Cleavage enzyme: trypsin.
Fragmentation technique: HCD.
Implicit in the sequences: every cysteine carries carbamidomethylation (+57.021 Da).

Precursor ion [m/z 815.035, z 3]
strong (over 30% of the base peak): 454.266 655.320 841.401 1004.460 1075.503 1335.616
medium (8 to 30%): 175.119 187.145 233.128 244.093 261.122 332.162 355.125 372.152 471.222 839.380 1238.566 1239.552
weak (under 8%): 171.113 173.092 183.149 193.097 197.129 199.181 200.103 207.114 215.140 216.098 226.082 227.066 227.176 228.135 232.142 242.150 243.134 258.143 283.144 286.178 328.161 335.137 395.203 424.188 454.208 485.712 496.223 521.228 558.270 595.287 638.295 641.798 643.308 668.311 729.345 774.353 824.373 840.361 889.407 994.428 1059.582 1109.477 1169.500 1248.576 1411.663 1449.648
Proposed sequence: DQQVATMGYNPYAYWPYYGR
Estimated probability: 99%
Elemental formula: C114H151N27O32S | Theoretical neutral mass: 2442.0739 Da | Order taken from the database: D1-Q2, A5-T6, G8-Y9
Matched peaks: 655.320 (y5+), 841.401 (y6+), 1335.616 (y10+), 1075.503 (y8+), 1004.460 (y7+), 244.093 (b2+), 372.152 (b3+), 233.128 (int. PY-CO), 261.122 (int. PY), 332.162 (int. PYA), 471.222 (b4+), 1238.566 (y9+), 175.119 (y1+), 355.125 (b3-NH3+), 638.295 (y5-NH3+), 558.270 (y4+), 395.203 (y3+), 228.135 (int. QV), 824.373 (y6-NH3+), 171.113 (int. VA), 216.098 (a2+), 226.082 (b2-H2O+), 1449.648 (y11+), 227.066 (b2-NH3+), 173.092 (int. AT), 335.137 (int. GYN), 668.311 (y10++), 994.428 (b9+), 328.161 (y5++), 424.188 (int. PYY), 774.353 (b7+), 232.142 (y2+), 643.308 (b6+)